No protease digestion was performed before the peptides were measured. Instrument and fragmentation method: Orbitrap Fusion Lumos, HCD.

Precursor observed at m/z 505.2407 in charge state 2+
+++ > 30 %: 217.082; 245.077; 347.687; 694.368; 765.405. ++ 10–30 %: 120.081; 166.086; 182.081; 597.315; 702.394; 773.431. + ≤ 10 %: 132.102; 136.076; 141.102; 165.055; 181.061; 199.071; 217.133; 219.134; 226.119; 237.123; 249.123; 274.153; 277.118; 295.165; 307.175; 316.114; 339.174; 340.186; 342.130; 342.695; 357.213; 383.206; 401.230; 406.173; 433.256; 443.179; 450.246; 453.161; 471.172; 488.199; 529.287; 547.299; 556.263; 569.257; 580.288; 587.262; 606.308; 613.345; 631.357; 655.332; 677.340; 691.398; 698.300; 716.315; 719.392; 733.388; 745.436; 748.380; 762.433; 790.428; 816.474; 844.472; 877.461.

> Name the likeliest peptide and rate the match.
DEAPFRQF
Assignment confidence: confident
Lower-ranked matches: none found

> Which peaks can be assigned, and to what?
166.086	y1
450.246	y3
597.315	y4
694.368	y5
347.687	y5 2+
765.405	y6
383.206	y6 2+
245.077	b2
316.114	b3
277.118	y2-NH3
580.288	y4-NH3
677.340	y5-NH3
339.174	y5-NH3 2+
748.380	y6-NH3
217.082	a2
401.230	int. PFR
529.287	int. PFRQ
120.081	immonium F